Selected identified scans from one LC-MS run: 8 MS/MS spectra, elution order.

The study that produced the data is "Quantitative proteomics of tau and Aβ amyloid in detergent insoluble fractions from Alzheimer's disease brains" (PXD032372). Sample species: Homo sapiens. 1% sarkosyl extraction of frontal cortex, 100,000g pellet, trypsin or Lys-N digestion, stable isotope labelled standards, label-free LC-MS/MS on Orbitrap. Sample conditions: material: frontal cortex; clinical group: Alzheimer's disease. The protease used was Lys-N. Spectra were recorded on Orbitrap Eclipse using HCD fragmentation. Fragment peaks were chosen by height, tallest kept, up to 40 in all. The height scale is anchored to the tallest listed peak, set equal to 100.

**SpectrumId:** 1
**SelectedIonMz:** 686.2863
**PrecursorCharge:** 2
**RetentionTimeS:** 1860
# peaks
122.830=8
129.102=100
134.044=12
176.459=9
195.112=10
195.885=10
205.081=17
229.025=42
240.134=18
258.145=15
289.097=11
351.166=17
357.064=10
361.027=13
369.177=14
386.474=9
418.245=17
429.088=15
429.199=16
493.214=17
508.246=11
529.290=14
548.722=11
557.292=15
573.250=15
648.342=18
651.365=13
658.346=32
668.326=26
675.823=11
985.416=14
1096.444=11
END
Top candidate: KAAFTEC[Carbamidomethyl]C[Carbamidomethyl]QAAD
Certainty: fairly confident, 90%
Modifications: carbamidomethylation on C7 and carbamidomethylation on C8 | Chemical formula: C55H86N16O21S2 | Precursor error: -1.0 ppm | Intensity explained: 15%
Identified fragments: y1 at 134.044, y2 at 205.081, b4 at 418.245, b9^2 at 548.722, b6 at 648.342, b9 at 1096.444

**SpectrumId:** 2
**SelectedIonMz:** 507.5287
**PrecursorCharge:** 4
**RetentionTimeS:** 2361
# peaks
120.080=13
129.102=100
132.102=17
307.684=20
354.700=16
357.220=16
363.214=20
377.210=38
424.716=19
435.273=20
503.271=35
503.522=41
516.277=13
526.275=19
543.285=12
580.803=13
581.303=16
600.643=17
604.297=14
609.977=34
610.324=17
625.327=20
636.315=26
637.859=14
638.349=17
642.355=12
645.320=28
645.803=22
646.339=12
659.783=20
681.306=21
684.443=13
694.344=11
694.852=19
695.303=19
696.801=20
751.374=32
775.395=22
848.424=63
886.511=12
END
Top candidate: KARYPHLGQKPGGSDFLR
Certainty: fairly confident, 90%
Modifications: none | Chemical formula: C91H143N29O24 | Precursor error: -0.2 ppm | Intensity explained: 32%
Identified fragments: Imm-F at 120.080, b6^2 at 377.210, y8^2 at 424.716, y3 at 435.273, prec-NH3^4 at 503.271, prec-NH3^4 isotope at 503.522, y11^2 at 581.303, y6 at 694.344, y7 at 751.374, y8 at 848.424

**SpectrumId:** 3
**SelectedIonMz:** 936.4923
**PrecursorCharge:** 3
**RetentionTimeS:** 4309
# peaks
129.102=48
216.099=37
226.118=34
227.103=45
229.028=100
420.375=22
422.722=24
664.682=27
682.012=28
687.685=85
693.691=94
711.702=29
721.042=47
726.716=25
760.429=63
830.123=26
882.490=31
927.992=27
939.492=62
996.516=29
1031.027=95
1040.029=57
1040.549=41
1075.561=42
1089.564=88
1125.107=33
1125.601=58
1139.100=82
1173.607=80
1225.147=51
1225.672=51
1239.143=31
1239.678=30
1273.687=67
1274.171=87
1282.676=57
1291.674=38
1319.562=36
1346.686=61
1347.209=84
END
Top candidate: KNRPNRLIVDEAINEDNSVVSLSQP
Certainty: fairly confident, 90%
Modifications: none | Chemical formula: C118H199N37O42 | Precursor error: -0.8 ppm | Intensity explained: 48%
Identified fragments: internal SQ at 216.099, b2-NH3 at 226.118, y2-NH3 at 227.103, b13^2 at 760.429, b16^2 at 939.492, b17^2 at 996.516, b18-H2O^2 at 1031.027, b18^2 at 1040.029, b19^2 at 1089.564, b20^2 at 1139.100, b21-H2O^2 at 1173.607, b22^2 at 1239.143, b23-H2O^2 at 1273.687, b23-NH3^2 at 1274.171, b23^2 at 1282.676, b24^2 at 1346.686

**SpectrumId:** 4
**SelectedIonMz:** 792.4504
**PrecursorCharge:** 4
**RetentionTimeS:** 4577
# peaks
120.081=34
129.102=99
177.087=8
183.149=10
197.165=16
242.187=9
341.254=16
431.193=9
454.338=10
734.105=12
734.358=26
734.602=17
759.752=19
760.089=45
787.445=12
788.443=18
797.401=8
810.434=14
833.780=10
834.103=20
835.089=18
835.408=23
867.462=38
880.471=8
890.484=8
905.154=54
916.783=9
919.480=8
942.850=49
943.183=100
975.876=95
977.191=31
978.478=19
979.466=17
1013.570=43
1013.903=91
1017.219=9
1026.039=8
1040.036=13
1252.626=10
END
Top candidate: KLVIITAGARQQEGESRLNLVQRNVNIF
Certainty: fairly confident, 90%
Modifications: none | Chemical formula: C138H236N44O41 | Precursor error: -0.3 ppm | Intensity explained: 52%
Identified fragments: Imm-F at 120.081, b2 at 242.187, b3 at 341.254, b4 at 454.338, y22^3 at 833.780, y23^3 at 867.462, y7 at 890.484, y24^3 at 905.154, y25^3 at 942.850, y25^3 isotope at 943.183, y26^3 at 975.876, y27^3 at 1013.570, y27^3 isotope at 1013.903

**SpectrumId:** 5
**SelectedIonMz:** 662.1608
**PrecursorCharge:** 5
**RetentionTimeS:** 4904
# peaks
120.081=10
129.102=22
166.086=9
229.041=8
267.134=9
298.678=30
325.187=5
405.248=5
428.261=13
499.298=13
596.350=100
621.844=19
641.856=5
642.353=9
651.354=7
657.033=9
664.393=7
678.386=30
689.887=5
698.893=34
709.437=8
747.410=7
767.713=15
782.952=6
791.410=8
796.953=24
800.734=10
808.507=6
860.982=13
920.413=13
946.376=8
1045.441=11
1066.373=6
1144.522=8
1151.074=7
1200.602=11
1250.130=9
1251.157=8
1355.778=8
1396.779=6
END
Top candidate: KAAVKGYLGPEQLPDC[Carbamidomethyl]LKGC[Carbamidomethyl]DVVVIPAGVPR
Certainty: fairly confident, 90%
Modifications: carbamidomethylation on C16 and carbamidomethylation on C20 | Chemical formula: C147H244N40O42S2 | Precursor error: +1.4 ppm | Intensity explained: 54%
Identified fragments: y6^2 at 298.678, internal PAGV at 325.187, y4 at 428.261, y5 at 499.298, y6 at 596.350, b12^2 at 621.844, b18^3 at 657.033, b13^2 at 678.386, y7 at 709.437, b21^3 at 767.713, b22^3 at 800.734, y8 at 808.507, b21^2 at 1151.074, b22^2 at 1200.602, b23^2 at 1250.130, b13 at 1355.778

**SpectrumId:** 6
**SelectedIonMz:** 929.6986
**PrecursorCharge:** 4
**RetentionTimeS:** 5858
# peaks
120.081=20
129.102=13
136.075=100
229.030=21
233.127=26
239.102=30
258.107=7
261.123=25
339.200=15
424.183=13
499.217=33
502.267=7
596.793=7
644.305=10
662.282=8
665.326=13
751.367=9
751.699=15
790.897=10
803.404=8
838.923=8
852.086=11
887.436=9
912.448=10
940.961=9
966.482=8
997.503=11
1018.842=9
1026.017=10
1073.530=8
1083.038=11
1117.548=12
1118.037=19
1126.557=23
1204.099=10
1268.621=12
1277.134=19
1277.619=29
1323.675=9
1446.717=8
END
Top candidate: KRDEDKDKVGNVEYFGLGNSPGFPLQYYPYYG
Certainty: fairly confident, 90%
Modifications: none | Chemical formula: C172H243N41O52 | Precursor error: +0.6 ppm | Intensity explained: 72%
Identified fragments: Imm-F at 120.081, Imm-Y at 136.075, internal YP-CO at 233.127, y2 at 239.102, internal YP at 261.123, y4 at 499.217, internal PLQY at 502.267, b5 at 644.305, y5 at 662.282, b17^3 at 665.326, b20^3 at 751.367, b20^3 isotope at 751.699, b14^2 at 838.923, b7 at 887.436, b15^2 at 912.448, b16^2 at 940.961, b17^2 at 997.503, b27^3 at 1018.842, b18^2 at 1026.017, b19^2 at 1083.038, b20-H2O^2 at 1117.548, b20-NH3^2 at 1118.037, b20^2 at 1126.557, b11-NH3 at 1268.621, b23^2 at 1277.134

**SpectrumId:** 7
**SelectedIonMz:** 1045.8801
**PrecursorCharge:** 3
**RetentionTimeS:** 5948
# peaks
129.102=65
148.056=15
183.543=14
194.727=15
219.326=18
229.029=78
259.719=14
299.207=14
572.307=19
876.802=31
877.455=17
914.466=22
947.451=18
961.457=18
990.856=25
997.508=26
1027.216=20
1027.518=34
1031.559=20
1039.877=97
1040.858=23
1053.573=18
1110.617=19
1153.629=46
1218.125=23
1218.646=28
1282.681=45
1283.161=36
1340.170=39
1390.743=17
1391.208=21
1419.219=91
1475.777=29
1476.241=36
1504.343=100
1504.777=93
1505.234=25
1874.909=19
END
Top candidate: KGLGTDEESILTLLTSRSNAQRQEISAAF
Certainty: fairly confident, 90%
Modifications: none | Chemical formula: C133H223N39O48 | Precursor error: -0.7 ppm | Intensity explained: 33%
Identified fragments: b3 at 299.207, b6 at 572.307, prec-H2O^3 at 1039.877, y19^2 at 1053.573, y21^2 at 1153.629, y22^2 at 1218.125, y23^2 at 1282.681, y24^2 at 1340.170, y26^2 at 1419.219, y27^2 at 1475.777

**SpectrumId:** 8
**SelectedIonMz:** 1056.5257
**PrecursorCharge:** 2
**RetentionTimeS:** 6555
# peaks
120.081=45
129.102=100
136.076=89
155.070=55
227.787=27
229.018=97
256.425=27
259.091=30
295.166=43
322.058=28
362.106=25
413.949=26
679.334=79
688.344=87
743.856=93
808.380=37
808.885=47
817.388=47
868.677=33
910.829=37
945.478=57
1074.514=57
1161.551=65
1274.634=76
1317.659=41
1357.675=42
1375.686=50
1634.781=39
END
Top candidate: KADLEM[Oxidation]QIESLTEELAYL
Certainty: fairly confident, 90%
Modifications: oxidation on M6 | Chemical formula: C92H150N20O34S | Precursor error: +1.2 ppm | Intensity explained: 59%
Identified fragments: Imm-Y at 136.076, y2 at 295.166, b12-H2O^2 at 679.334, b12^2 at 688.344, b13-H2O^2 at 743.856, b14-H2O^2 at 808.380, b14-H2O^2 isotope at 808.885, b14^2 at 817.388, b8 at 945.478, b9 at 1074.514, b10 at 1161.551, b11 at 1274.634, b12-H2O at 1357.675, b12 at 1375.686